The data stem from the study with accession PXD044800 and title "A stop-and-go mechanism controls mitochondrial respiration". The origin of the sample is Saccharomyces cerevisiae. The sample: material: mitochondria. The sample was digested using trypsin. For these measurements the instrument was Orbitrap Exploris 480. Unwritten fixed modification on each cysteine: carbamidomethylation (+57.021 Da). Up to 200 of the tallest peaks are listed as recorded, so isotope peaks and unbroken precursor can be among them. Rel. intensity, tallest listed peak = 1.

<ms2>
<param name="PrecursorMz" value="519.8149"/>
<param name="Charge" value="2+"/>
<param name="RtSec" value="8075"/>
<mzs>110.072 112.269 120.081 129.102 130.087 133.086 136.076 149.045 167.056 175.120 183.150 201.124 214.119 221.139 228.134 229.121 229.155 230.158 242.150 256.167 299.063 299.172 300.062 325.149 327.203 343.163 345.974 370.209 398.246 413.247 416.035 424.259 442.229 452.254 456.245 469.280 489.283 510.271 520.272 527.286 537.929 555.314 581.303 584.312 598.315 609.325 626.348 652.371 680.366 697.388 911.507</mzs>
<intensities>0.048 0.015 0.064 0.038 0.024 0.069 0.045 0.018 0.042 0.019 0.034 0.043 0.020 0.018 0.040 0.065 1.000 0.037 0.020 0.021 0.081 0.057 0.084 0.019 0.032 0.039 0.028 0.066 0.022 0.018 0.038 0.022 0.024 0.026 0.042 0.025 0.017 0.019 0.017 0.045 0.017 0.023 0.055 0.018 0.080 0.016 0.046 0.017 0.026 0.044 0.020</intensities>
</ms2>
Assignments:
ion	m/z
a2	201.124
internal-VN	214.119
internal-NL	228.134
b2	229.121
y2	229.155
y2 13C	230.158
internal-LAA	256.167
internal-NLA	299.172
internal-EVN-H2O	325.149
internal-VNL	327.203
internal-EVN	343.163
internal-NLAA	370.209
b4	442.229
internal-EVNL	456.245
b5	555.314
b6-NH3	609.325
b6	626.348
b7-NH3	680.366
b7	697.388
Candidate: VEVNLAAIPL [98%]
Monoisotopic mass: 1037.6121 Da; Intensity explained: 60%; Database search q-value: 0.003; From protein: Cytochrome b-c1 complex subunit Rieske, mitochondrial (RIP1, P08067); Position in protein: 94-103; Peptide ends: one end was not made by the enzyme